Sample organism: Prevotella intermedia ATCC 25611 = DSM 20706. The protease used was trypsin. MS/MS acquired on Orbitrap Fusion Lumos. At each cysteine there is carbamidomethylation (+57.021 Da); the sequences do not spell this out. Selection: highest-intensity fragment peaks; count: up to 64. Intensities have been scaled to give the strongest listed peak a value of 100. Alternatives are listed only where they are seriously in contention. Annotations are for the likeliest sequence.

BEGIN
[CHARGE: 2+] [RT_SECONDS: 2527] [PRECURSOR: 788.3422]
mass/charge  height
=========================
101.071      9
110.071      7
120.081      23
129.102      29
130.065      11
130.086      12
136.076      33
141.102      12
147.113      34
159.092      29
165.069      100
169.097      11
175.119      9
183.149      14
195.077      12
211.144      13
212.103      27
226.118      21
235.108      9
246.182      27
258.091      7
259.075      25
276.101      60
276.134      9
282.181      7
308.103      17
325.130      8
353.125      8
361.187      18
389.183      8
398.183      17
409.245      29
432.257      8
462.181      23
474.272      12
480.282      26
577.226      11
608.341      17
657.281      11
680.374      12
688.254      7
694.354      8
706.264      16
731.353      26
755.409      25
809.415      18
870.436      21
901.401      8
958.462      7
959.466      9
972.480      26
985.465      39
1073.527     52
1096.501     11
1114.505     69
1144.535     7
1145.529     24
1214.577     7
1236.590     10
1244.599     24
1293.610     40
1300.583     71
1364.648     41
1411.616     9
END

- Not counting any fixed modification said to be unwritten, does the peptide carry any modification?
  Yes. What should be reported: oxidation on M1.

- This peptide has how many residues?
  12 residues.

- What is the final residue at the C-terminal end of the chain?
  Lysine, i.e. K.

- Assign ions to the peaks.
  y1 147.113; y2 246.182; y3 409.245; y4 480.282; y5 608.341; y6 755.409; y7 870.436; y8 985.465; y9 1114.505; y10 1300.583; b2 276.101; b3 462.181; y1-H2O 129.102; y1-NH3 130.086; y9-H2O 1096.501; y11-NH3 1411.616; b2-CH4SO 212.103; b2-H2O 258.091; b2-NH3 259.075; b3-CH4SO 398.183; AY internal 235.108; FQ internal 276.134; Imm-Q 101.071; Imm-F 120.081; Imm-Y 136.076; Imm-W 159.092

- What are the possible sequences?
  M[Oxidation]QWEDDFQAYVK
Match confidence: very high
Another precursor seems to contribute: LPAGYTYEFSGLTR/2 at m/z 787.90, with y1 175.119; b2 211.144; b3 282.181; y6 680.374; y7 809.415; y8 972.480; y9 1073.527; y10 1236.590; y11 1293.610; y12 1364.648